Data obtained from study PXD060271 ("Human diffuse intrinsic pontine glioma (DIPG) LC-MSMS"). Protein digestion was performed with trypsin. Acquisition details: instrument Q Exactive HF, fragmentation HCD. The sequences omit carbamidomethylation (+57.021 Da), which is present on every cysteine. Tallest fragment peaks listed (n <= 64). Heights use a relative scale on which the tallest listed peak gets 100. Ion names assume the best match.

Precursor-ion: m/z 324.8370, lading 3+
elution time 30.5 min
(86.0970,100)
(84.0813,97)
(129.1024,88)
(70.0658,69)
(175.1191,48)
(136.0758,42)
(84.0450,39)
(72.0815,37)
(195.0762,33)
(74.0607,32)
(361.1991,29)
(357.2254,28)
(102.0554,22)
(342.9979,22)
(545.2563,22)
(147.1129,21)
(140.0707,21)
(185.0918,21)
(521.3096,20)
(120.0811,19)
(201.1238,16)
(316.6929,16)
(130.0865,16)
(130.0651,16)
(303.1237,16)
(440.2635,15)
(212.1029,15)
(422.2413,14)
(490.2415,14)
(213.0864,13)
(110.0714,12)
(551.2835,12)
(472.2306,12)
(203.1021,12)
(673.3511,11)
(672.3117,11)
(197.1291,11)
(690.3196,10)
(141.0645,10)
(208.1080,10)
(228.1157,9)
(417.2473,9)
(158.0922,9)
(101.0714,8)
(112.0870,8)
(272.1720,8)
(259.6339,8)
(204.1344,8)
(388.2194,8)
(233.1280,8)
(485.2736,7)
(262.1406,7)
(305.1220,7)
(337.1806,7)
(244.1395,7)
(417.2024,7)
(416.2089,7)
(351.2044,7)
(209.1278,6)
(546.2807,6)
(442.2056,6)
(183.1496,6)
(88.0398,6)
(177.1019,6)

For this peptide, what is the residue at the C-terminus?
Lysine (K)

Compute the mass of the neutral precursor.
Neutral mass: 971.489 Da; formula: (m/z − 1.00728) × 3.

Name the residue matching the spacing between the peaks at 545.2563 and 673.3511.
Gap of 128.0948 observed, consistent with residue mass 128.0950 for lysine (K).

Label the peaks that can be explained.
147.11: y1, 74.06: y1²⁺, 262.14: y2, 545.26: y5, 673.35: y6, 337.18: y6²⁺, 485.27: b5, 129.10: y1-H2O, 130.09: y1-NH3, 70.07: imm P, 84.05: imm E-H2O, 84.08: imm K-NH3, 86.10: imm L/I, 88.04: imm D, 102.06: imm E

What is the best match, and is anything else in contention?
ADIKGPEDK (firm, 98%)

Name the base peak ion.
The ion observed at m/z 86.0970 is imm L/I. It represents the immonium ion of leucine or isoleucine.

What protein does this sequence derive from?
ATP synthase F(1) complex subunit gamma, mitochondrial (ATP5F1C, P36542), residues 80 to 88.

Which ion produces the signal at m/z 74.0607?
The identity of the m/z 74.0607 peak is y1²⁺: the last residue (K), charge 2+.

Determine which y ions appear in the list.
y1, y2, y5 and y6.